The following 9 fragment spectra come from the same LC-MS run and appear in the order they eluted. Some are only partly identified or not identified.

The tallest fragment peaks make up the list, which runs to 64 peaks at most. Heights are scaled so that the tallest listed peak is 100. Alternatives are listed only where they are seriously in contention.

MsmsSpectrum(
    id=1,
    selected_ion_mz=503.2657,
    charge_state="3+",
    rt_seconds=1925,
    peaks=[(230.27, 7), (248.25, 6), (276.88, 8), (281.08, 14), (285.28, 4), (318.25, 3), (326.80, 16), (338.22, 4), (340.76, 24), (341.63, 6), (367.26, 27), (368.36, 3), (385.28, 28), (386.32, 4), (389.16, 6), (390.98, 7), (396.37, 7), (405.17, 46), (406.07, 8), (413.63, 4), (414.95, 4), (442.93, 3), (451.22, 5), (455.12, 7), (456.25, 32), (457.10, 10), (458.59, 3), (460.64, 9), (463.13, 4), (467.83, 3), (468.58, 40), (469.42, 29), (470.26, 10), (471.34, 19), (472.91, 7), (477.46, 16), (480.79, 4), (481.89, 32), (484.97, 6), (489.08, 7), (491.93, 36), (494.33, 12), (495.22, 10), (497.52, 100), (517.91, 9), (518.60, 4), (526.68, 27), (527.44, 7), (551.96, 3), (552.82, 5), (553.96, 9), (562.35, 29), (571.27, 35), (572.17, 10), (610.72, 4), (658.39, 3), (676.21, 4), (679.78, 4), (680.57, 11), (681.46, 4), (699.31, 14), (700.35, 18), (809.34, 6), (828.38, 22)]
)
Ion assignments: b4++ at 340.76 | b1 at 367.26 | b1 13C at 368.36 | y3 at 385.28 | y3 13C at 386.32 | b5++ at 405.17 | y4 at 456.25 | y4 13C at 457.10 | precursor-H2O+++ at 497.52 | b7-H2O++ at 517.91 | b7++ at 526.68 | b8++ or y10-H2O++ at 562.35 | y5 or y10++ at 571.27 | b9++ at 610.72 | y6 at 699.31 | b5 at 809.34 | y7 at 828.38
Likeliest peptide: (tmt)-HQGQQ(deam)QDAPLR
Confidence: 95%
Theoretical neutral mass: 1506.7742 Da

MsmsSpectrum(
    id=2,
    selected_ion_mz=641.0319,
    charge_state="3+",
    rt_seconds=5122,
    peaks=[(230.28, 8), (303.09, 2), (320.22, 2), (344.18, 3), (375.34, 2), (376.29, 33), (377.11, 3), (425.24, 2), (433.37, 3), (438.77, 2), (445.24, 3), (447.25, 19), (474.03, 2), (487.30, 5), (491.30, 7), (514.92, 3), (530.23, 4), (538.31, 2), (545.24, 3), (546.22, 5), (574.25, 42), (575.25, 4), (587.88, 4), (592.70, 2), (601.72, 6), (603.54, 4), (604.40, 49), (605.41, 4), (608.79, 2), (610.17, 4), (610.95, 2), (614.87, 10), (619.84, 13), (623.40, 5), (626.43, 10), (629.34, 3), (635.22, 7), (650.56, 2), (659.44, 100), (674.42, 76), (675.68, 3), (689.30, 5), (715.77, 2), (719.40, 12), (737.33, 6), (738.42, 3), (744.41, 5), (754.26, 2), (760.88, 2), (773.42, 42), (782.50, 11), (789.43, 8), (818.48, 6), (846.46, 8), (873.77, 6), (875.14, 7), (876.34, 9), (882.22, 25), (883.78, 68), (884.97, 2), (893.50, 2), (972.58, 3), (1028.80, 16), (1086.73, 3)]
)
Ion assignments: b1 at 344.18 | y1 at 376.29 | y1 13C at 377.11 | b2 at 445.24 | b5++ at 447.25 | y2 at 491.30 | y7++ at 514.92 | a3 at 546.22 | b3 at 574.25 | b3 13C at 575.25 | y3 at 604.40 | y3 13C at 605.41 | b9++ at 659.44 | y9++ at 674.42 | y4 at 719.40 | b4 at 737.33 | b4 13C at 738.42 | b11++ at 773.42 | y11++ at 789.43 | y5 at 818.48 | b5-NH3 at 876.34 | b5 at 893.50 | y7 at 1028.80
Likeliest peptide: (tmt)-NTEYRPIVN(deam)IDK(tmt)
Confidence: 99%
Theoretical neutral mass: 1920.0722 Da

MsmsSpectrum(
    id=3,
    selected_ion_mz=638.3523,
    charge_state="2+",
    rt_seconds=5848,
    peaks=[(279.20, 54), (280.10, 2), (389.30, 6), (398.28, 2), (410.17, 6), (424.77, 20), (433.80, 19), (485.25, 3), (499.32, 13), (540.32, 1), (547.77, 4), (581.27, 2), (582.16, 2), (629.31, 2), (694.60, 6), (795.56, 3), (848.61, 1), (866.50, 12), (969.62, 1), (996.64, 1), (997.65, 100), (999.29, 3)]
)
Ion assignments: y2 at 279.20 | b5++ at 398.28 | y3 at 410.17 | b6-H2O++ at 424.77 | b6++ at 433.80 | b7++ at 499.32 | b8++ at 547.77 | y5 at 582.16 | precursor-H2O++ at 629.31 | b4 at 694.60 | b5 at 795.56 | b6-H2O at 848.61 | b6 at 866.50 | b7 at 997.65
Likeliest peptide: (tmt)-HTLITAMPY
Confidence: 99%
Theoretical neutral mass: 1274.6896 Da

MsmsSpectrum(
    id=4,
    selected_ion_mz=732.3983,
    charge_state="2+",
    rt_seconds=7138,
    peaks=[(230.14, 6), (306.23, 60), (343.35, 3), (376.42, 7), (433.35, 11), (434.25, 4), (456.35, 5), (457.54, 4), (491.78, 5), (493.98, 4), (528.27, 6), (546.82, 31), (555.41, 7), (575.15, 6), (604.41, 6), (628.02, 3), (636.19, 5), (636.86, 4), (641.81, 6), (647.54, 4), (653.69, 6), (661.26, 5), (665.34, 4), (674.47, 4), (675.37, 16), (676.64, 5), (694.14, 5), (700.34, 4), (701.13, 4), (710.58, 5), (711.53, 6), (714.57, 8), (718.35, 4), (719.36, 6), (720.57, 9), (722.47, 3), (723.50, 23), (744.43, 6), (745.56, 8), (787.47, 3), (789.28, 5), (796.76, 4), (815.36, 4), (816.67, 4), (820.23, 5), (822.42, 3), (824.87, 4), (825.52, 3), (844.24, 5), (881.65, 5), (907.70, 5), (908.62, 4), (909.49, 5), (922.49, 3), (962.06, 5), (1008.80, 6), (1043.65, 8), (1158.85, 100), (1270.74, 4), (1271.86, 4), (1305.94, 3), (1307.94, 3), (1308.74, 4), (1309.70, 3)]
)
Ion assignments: y2 at 306.23 | b3 at 528.27 | a4 at 647.54 | y6-H2O at 674.47 | b4 at 675.37 | precursor-H2O++ at 723.50 | y7 at 789.28 | b8 at 1043.65 | b9 at 1158.85
Likeliest peptide: (tmt)-GQLFPSLAN(deam)MR
Confidence: 95%
Theoretical neutral mass: 1462.7805 Da

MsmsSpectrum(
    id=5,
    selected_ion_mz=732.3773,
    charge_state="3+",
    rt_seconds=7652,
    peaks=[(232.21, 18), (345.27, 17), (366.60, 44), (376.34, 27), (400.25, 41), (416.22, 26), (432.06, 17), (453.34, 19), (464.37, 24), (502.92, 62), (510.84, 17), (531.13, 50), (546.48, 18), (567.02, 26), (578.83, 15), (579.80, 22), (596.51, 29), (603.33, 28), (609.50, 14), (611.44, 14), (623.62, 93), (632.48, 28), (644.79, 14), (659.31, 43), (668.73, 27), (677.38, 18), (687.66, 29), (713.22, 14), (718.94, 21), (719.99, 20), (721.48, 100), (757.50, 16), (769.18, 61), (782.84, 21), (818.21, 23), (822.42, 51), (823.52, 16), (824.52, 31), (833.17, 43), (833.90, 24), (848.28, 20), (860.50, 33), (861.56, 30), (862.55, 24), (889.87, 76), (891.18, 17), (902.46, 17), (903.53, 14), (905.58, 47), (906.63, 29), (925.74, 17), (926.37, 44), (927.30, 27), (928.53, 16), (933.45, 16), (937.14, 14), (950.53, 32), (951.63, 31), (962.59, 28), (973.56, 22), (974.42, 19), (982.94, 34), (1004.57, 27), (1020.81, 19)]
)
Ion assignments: y2 at 232.21 | y3 at 345.27 | y4 at 416.22 | a2 at 464.37 | b8++ at 567.02 | y10++ at 596.51 | b3-NH3 at 603.33 | b9++ at 623.62 | y6 at 659.31 | b10++ at 687.66 | b11++ at 769.18 | y7 at 822.42 | y7 13C at 823.52 | b5 at 848.28 | b6 at 905.58 | b6 13C at 906.63 | b14++ at 926.37 | y8 at 950.53 | b15++ at 982.94 | b7 at 1004.57
Likeliest peptide: (tmt)-MMQDLGVQIQYNQ(deam)ALGR
Confidence: 55%
Other candidates: (tmt)-MMQDLGVQIQYN(deam)QALGR [30%]
The site of the modification is ambiguous.

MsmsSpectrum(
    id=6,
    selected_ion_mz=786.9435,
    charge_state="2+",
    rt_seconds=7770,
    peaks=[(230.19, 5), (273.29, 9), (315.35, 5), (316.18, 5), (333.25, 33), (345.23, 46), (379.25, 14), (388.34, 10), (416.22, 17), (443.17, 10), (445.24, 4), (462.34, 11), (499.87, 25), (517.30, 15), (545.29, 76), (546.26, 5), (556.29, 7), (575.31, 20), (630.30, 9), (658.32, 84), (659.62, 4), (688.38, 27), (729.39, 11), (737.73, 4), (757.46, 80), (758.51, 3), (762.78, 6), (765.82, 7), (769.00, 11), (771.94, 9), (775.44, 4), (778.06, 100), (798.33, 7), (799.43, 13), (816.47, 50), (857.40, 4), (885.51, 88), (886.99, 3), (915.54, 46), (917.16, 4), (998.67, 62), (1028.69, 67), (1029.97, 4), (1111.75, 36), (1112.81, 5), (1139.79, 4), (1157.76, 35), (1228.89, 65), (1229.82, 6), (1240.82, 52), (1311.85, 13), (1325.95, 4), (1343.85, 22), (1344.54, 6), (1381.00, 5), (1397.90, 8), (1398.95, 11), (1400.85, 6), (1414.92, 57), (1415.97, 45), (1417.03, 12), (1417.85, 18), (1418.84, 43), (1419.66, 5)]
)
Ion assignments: y3-H2O at 315.35 | y3 at 333.25 | b1 at 345.23 | a2 at 388.34 | b2 at 416.22 | y4-NH3 at 445.24 | y4 at 462.34 | a3 at 517.30 | b3 at 545.29 | b3 13C at 546.26 | y5 at 575.31 | a4 at 630.30 | b4 at 658.32 | y6 at 688.38 | a5 at 729.39 | b5 at 757.46 | b5 13C at 758.51 | precursor-H2O++ at 778.06 | y7-NH3 at 799.43 | y7 at 816.47 | b6 at 885.51 | y8 at 915.54 | b7 at 998.67 | y9 at 1028.69 | b8 at 1111.75 | b8 13C at 1112.81 | y10-H2O at 1139.79 | y10 at 1157.76 | y11 at 1228.89 | y11 13C at 1229.82 | b9 at 1240.82 | b10 at 1311.85 | b11 at 1398.95
Likeliest peptide: (tmt)-DAELVQLLQ(deam)ASR
Confidence: 99%
Theoretical neutral mass: 1571.8722 Da

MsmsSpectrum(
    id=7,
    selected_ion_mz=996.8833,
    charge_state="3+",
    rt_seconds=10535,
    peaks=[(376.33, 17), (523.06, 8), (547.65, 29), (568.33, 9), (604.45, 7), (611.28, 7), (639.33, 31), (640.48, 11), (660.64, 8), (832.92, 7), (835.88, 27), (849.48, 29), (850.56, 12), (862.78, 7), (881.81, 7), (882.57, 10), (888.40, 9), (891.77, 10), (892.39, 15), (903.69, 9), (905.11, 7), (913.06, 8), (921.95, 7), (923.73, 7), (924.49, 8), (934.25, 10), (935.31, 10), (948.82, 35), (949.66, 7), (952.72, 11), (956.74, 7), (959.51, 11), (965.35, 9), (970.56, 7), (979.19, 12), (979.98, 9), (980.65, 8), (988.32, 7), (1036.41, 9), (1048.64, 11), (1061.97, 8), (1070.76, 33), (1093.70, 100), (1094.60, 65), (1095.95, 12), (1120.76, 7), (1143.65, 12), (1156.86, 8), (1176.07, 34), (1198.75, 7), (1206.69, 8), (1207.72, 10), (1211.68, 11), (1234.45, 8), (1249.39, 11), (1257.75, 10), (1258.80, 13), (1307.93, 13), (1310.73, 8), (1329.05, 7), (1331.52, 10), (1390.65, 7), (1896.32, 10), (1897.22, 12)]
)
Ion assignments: y1 at 376.33 | y7++ at 547.65 | b7 at 568.33 | b8 at 639.33 | b8 13C at 640.48 | y9++ at 660.64 | b18++ at 835.88 | b10 at 849.48 | b10 13C at 850.56 | y5 at 882.57 | b19++ at 892.39 | y14++ at 924.49 | b20++ at 948.82 | b21-H2O++ at 988.32 | y17++ at 1070.76 | y7 at 1093.70 | y7 13C at 1094.60 | y19++ at 1176.07 | y8 at 1206.69 | y20++ or a14 at 1211.68 | b20 at 1896.32 | b20 13C at 1897.22
Likeliest peptide: DAAAPAAAPLPPVPTTVELLPNMVEFK(tmt)
Confidence: 90%
Theoretical neutral mass: 2987.6245 Da

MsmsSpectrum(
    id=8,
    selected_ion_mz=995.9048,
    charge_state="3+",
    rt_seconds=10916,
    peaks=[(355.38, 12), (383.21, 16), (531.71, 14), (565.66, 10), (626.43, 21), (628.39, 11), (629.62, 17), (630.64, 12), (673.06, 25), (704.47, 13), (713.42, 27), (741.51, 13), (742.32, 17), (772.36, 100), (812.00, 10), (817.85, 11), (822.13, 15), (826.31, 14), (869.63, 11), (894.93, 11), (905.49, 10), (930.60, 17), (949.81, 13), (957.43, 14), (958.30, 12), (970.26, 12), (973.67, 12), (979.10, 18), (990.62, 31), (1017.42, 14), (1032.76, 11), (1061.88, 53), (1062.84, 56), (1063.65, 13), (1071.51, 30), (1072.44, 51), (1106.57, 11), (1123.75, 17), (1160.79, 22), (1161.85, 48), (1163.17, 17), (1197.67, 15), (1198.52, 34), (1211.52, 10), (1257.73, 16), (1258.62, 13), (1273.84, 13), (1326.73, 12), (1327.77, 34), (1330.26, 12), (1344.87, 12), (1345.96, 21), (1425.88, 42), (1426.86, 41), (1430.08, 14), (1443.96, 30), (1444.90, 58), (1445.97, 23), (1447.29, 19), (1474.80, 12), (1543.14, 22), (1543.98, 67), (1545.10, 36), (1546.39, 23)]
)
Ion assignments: b4 or y5-NH3 at 626.43 | y12++ or b11++ at 673.06 | b5 at 741.51 | y14++ at 772.36 | b7 at 869.63 | y8-NH3 at 973.67 | y8 at 990.62 | y9 at 1061.88 | b9 at 1071.51 | y10 at 1160.79 | b21-H2O++ at 1163.17 | b10 at 1257.73 | b10 13C at 1258.62 | y11 at 1273.84 | b11-H2O at 1326.73 | b11-NH3 or y12-NH3 at 1327.77 | y12 or b11 at 1344.87 | b12-H2O at 1425.88 | b12-H2O 13C at 1426.86 | b12 at 1443.96 | y14 at 1543.14
Likeliest peptide: (tmt)-VLALN(deam)GASDWSVPTALVAPLHELLLR
Confidence: 95%
Theoretical neutral mass: 2984.6902 Da

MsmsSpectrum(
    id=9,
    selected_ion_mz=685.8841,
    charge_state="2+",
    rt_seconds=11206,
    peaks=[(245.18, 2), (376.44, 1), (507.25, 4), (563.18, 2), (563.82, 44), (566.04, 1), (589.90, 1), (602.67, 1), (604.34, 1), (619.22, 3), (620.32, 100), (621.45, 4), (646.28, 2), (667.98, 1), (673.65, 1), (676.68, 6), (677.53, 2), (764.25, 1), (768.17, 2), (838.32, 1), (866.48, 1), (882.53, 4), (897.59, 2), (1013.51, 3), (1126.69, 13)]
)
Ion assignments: y2 at 245.18 | b6 at 882.53 | b7 at 1013.51 | b8 at 1126.69
Likeliest peptide: (tmt)-YFGAVDMLIL
Confidence: 90%
Theoretical neutral mass: 1369.7519 Da

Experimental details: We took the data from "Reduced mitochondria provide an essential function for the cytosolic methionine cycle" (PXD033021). Organism(s): Paratrimastix pyriformis. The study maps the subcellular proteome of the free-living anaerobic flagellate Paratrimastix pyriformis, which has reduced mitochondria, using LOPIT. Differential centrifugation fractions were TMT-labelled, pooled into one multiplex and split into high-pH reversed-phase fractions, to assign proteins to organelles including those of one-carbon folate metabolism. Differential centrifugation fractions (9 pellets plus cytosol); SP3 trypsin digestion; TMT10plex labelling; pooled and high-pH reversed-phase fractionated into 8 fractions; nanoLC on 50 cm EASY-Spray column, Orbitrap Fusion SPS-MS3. Experimental condition: material: cells; tmt channels: differential centrifugation subcellular fractions (LOPIT). Proteins were proteolysed with trypsin. Instrument: Orbitrap Fusion, CID. Expect fragment mass errors of up to 0.5 m/z.